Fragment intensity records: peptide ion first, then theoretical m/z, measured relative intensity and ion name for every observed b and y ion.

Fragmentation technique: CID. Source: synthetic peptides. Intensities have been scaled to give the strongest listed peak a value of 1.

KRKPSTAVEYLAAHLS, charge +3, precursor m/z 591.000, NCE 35
- 1415.8005(0.01) [b13]
- 1344.7634(0.01) [b12]
- 1160.6422(0.01) [b10]
- 1073.5626(0.02) [y10]
- 1002.5255(0.06) [y9]
- 997.5789(0.05) [b9]
- 903.4570(0.30) [y8]
- 868.5363(0.05) [b8]
- 833.4754(0.85) [b15++]
- 821.9492(0.49) [y15++]
- 776.9333(1.00) [b14++]
- 774.4145(0.50) [y7]
- 769.4679(0.25) [b7]
- 743.8986(0.16) [y14++]
- 708.4039(0.74) [b13++]
- 698.4308(0.10) [b6]
- 672.8853(0.57) [b12++]
- 637.3668(0.73) [b11++]
- 631.3248(0.05) [y12++]
- 611.3511(0.25) [y6]
- 597.3831(0.03) [b5]
- 580.8248(0.37) [b10++]
- 537.2849(0.12) [y10++]
- 510.3511(0.14) [b4]
- 501.7664(0.27) [y9++]
- 499.2931(0.94) [b9++]
- 498.2671(0.68) [y5]
- 452.2322(0.05) [y8++]
- 434.7718(0.80) [b8++]
- 427.2299(0.12) [y4]
- 413.2983(0.06) [b3]
- 387.7109(0.08) [y7++]
- 385.2376(0.21) [b7++]
- 356.1928(0.13) [y3]
- 306.1792(0.05) [y6++]
- 299.1952(0.03) [b5++]
- 285.2033(0.03) [b2]
- 219.1339(0.13) [y2]
- 214.1186(0.01) [y4++]
- 207.1528(0.01) [b3++]

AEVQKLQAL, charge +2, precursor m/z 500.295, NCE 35
- 928.5462(0.01) [y8]
- 868.4887(0.17) [b8]
- 799.5036(0.55) [y7]
- 797.4516(0.64) [b7]
- 700.4352(0.45) [y6]
- 669.3930(0.19) [b6]
- 572.3766(0.34) [y5]
- 556.3090(0.10) [b5]
- 464.7767(0.03) [y8++]
- 444.2816(0.17) [y4]
- 434.7480(0.80) [b8++]
- 428.2140(0.20) [b4]
- 400.2554(1.00) [y7++]
- 399.2294(0.08) [b7++]
- 350.7213(0.01) [y6++]
- 335.2001(0.01) [b6++]
- 331.1976(0.13) [y3]
- 300.1554(0.23) [b3]
- 286.6920(0.01) [y5++]
- 203.1390(0.26) [y2]
- 201.0870(0.37) [b2]

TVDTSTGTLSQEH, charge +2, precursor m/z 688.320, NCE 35
- 1274.5859(0.01) [y12]
- 1220.5641(0.04) [b12]
- 1175.5175(0.93) [y11]
- 1091.5215(0.04) [b11]
- 1060.4906(0.27) [y10]
- 963.4630(0.15) [b10]
- 959.4429(0.46) [y9]
- 876.4309(0.25) [b9]
- 872.4108(0.57) [y8]
- 771.3632(0.82) [y7]
- 763.3469(0.12) [b8]
- 714.3417(0.31) [y6]
- 662.2991(0.11) [b7]
- 637.7966(0.04) [y12++]
- 613.2940(0.37) [y5]
- 605.2777(0.14) [b6]
- 588.2624(0.38) [y11++]
- 530.7489(0.01) [y10++]
- 504.2300(0.14) [b5]
- 500.2100(1.00) [y4]
- 480.2251(0.03) [y9++]
- 436.7090(0.01) [y8++]
- 417.1980(0.22) [b4]
- 413.1779(0.15) [y3]
- 357.6745(0.01) [y6++]
- 316.1503(0.09) [b3]
- 285.1194(0.03) [y2]
- 201.1234(0.07) [b2]

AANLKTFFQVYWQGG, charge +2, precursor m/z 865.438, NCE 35
- 1587.7954(0.01) [y13]
- 1473.7526(0.01) [y12]
- 1469.7576(0.24) [b12]
- 1360.6685(0.04) [y11]
- 1283.6783(0.69) [b11]
- 1232.5735(0.07) [y10]
- 1131.5258(0.04) [y9]
- 1120.6150(1.00) [b10]
- 1021.5466(0.28) [b9]
- 984.4574(0.15) [y8]
- 893.4880(0.27) [b8]
- 837.3890(0.24) [y7]
- 829.9199(0.02) [y14++]
- 827.9225(0.34) [b14++]
- 799.4117(0.44) [b13++]
- 794.4014(0.05) [y13++]
- 746.4196(0.16) [b7]
- 737.3799(0.03) [y12++]
- 735.3824(0.26) [b12++]
- 709.3304(0.17) [y6]
- 680.8379(0.01) [y11++]
- 642.3428(0.08) [b11++]
- 610.2620(0.39) [y5]
- 599.3511(0.04) [b6]
- 560.8111(0.04) [b10++]
- 511.2769(0.01) [b9++]
- 498.3035(0.04) [b5]
- 447.2476(0.17) [b8++]
- 447.1987(0.17) [y4]
- 370.2085(0.05) [b4]
- 261.1194(0.04) [y3]
- 257.1244(0.01) [b3]

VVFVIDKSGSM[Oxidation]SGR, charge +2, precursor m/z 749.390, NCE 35
- 1323.6613(0.01) [b13]
- 1299.6361(0.14) [y12]
- 1266.6399(0.01) [b12]
- 1179.6078(0.02) [b11]
- 1152.5677(0.17) [y11]
- 1053.4994(0.80) [y10]
- 1032.5724(0.02) [b10]
- 945.5404(0.04) [b9]
- 940.4153(0.97) [y9]
- 888.5189(0.24) [b8]
- 825.3883(0.96) [y8]
- 801.4869(0.07) [b7]
- 699.8559(0.16) [y13++]
- 697.2933(1.00) [y7]
- 673.3920(0.24) [b6]
- 662.3343(0.01) [b13++]
- 650.3217(0.88) [y12++]
- 610.2614(0.45) [y6]
- 590.3076(0.01) [b11++]
- 576.7875(0.20) [y11++]
- 558.3650(0.21) [b5]
- 553.2399(0.08) [y5]
- 527.2533(0.16) [y10++]
- 473.2738(0.01) [b9++]
- 470.7113(0.05) [y9++]
- 466.2079(0.04) [y4]
- 445.2809(0.39) [b4]
- 413.1978(0.05) [y8++]
- 401.2471(0.01) [b7++]
- 349.1503(0.01) [y7++]
- 346.2125(0.54) [b3]
- 319.1725(0.04) [y3]
- 232.1404(0.01) [y2]

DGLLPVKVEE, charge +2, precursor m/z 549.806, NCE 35
- 983.5771(0.01) [y9]
- 951.5510(0.14) [b9]
- 926.5557(0.01) [y8]
- 822.5084(0.07) [b8]
- 813.4716(0.14) [y7]
- 723.4399(0.02) [b7]
- 700.3876(1.00) [y6]
- 603.3348(0.01) [y5]
- 595.3450(0.02) [b6]
- 504.2664(0.03) [y4]
- 496.2766(0.01) [b5]
- 492.2922(0.02) [y9++]
- 476.2791(0.08) [b9++]
- 463.7815(0.01) [y8++]
- 411.7578(0.01) [b8++]
- 407.2395(0.02) [y7++]
- 399.2238(0.40) [b4]
- 376.1714(0.01) [y3]
- 362.2236(0.01) [b7++]
- 350.6974(0.02) [y6++]
- 302.1711(0.01) [y5++]
- 286.1397(0.20) [b3]
- 277.1030(0.02) [y2]
- 173.0557(0.01) [b2]

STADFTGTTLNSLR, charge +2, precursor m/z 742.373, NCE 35
- 1309.6271(0.04) [b13]
- 1295.6591(0.04) [y12]
- 1224.6219(0.12) [y11]
- 1196.5430(0.04) [b12]
- 1109.5950(0.26) [y10]
- 1109.5110(0.26) [b11]
- 995.4680(0.09) [b10]
- 962.5266(0.82) [y9]
- 882.3840(0.07) [b9]
- 861.4789(1.00) [y8]
- 804.4574(0.26) [y7]
- 781.3363(0.08) [b8]
- 703.4097(0.35) [y6]
- 698.8570(0.02) [y13++]
- 680.2886(0.07) [b7]
- 648.3331(0.10) [y12++]
- 623.2672(0.20) [b6]
- 612.8146(0.02) [y11++]
- 602.3621(0.27) [y5]
- 555.3011(0.04) [y10++]
- 522.2195(0.19) [b5]
- 489.2780(0.39) [y4]
- 481.7669(0.01) [y9++]
- 431.2431(0.01) [y8++]
- 375.2350(0.23) [y3]
- 375.1510(0.23) [b4]
- 288.2030(0.05) [y2]
- 260.1241(0.01) [b3]

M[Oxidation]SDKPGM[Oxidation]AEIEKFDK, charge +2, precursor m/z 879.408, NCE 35
- 1611.7029(0.02) [b14]
- 1610.7731(0.01) [y14]
- 1523.7410(0.01) [y13]
- 1496.6760(0.02) [b13]
- 1408.7141(0.02) [y12]
- 1349.6075(0.08) [b12]
- 1280.6191(0.48) [y11]
- 1221.5126(0.15) [b11]
- 1183.5664(0.05) [y10]
- 1126.5449(0.03) [y9]
- 1092.4700(0.07) [b10]
- 979.5095(0.09) [y8]
- 979.3859(0.09) [b9]
- 908.4724(0.03) [y7]
- 850.3433(0.05) [b8]
- 806.3551(1.00) [b14++]
- 805.8901(0.08) [y14++]
- 779.4298(0.11) [y6]
- 779.3062(0.11) [b7]
- 762.3741(0.11) [y13++]
- 748.8416(0.16) [b13++]
- 704.8607(0.52) [y12++]
- 675.3074(0.06) [b12++]
- 666.3457(0.06) [y5]
- 640.8132(0.05) [y11++]
- 632.2708(0.02) [b6]
- 592.2868(0.02) [y10++]
- 575.2494(0.02) [b5]
- 537.3031(0.14) [y4]
- 490.2584(0.01) [y8++]
- 490.1966(0.01) [b9++]
- 478.1966(0.05) [b4]
- 425.6753(0.01) [b8++]
- 409.2082(0.10) [y3]
- 390.1568(0.01) [b7++]
- 350.1017(0.07) [b3]
- 262.1397(0.02) [y2]

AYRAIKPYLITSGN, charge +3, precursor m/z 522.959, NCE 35
- 1076.6251(0.01) [b9]
- 992.5411(0.01) [y9]
- 963.5411(0.01) [b8]
- 864.4462(0.02) [y8]
- 800.4777(0.01) [b7]
- 767.3934(0.01) [y7]
- 748.4170(0.01) [y13++]
- 717.9088(1.00) [b13++]
- 703.4250(0.02) [b6]
- 689.3981(0.41) [b12++]
- 666.8853(0.01) [y12++]
- 645.8821(0.36) [b11++]
- 604.3301(0.01) [y6]
- 595.3582(0.39) [b10++]
- 588.8348(0.01) [y11++]
- 575.3300(0.20) [b5]
- 553.3162(0.01) [y10++]
- 496.7742(0.02) [y9++]
- 491.2460(0.05) [y5]
- 482.2742(0.02) [b8++]
- 462.2459(0.01) [b4]
- 400.7425(0.01) [b7++]
- 391.2088(0.03) [b3]
- 378.1619(0.14) [y4]
- 352.2161(0.03) [b6++]
- 288.1686(0.01) [b5++]
- 277.1143(0.07) [y3]
- 235.1077(0.01) [b2]
- 196.1080(0.01) [b3++]
- 190.0822(0.06) [y2]